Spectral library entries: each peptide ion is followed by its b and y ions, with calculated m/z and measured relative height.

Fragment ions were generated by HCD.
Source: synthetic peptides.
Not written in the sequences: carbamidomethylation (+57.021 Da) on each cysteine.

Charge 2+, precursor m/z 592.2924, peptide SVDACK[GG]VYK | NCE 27
147.1128 120 y1
187.1077 230 b2
302.1347 160 b3
310.1761 120 y2
373.1718 30 b4
409.2445 70 y3
441.7287 40 y6 2+
499.2422 270 y7 2+
548.7764 30 y8 2+
651.3824 120 y4
811.4131 210 y5
874.4088 40 b7
882.4502 260 y6
997.4771 999 y7
1037.4720 60 b8

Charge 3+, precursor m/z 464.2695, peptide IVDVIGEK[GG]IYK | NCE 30
147.1128 270 y1
213.1598 230 b2
310.1761 220 y2
328.1867 310 b3
423.2602 80 y3
426.2347 60 y6 2+
427.2551 120 b4
482.7767 310 y7 2+
532.3110 50 y8 2+
589.8244 40 y9 2+
639.3586 40 y10 2+
665.3981 140 y4
794.4407 190 y5
851.4622 999 y6
964.5462 390 y7
1063.6146 40 y8
1178.6416 30 y9

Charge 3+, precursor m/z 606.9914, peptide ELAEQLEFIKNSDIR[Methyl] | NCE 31
189.1346 70 y1
243.1339 190 b2
302.2187 999 y2
314.1711 30 b3
373.7114 100 y6 2+
417.2456 20 y3
430.2534 50 y7 2+
503.7876 140 y8 2+
504.2776 110 y4
568.3090 190 y9 2+
571.2722 40 b5
618.3206 260 y5
624.8510 320 y10 2+
688.8802 290 y11 2+
746.4155 300 y6
753.4016 310 y12 2+
788.9201 599 y13 2+
845.4622 20 y14 2+
859.4996 140 y7
1006.5680 150 y8
1135.6106 130 y9
1248.6947 40 y10

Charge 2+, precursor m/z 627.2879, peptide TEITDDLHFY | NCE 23
231.0975 999 b2
329.1496 40 y2
344.1816 200 b3
445.2293 60 b4
455.7007 20 y7 2+
463.2167 10 b8 2+
466.2085 60 y3
512.2427 150 y8 2+
536.7509 30 b9 2+
560.2562 20 b5
576.7640 20 y9 2+
579.2925 60 y4
675.2832 20 b6
694.3195 60 y5
809.3464 180 y6
910.3941 649 y7
925.4261 30 b8
1023.4782 729 y8
1152.5208 20 y9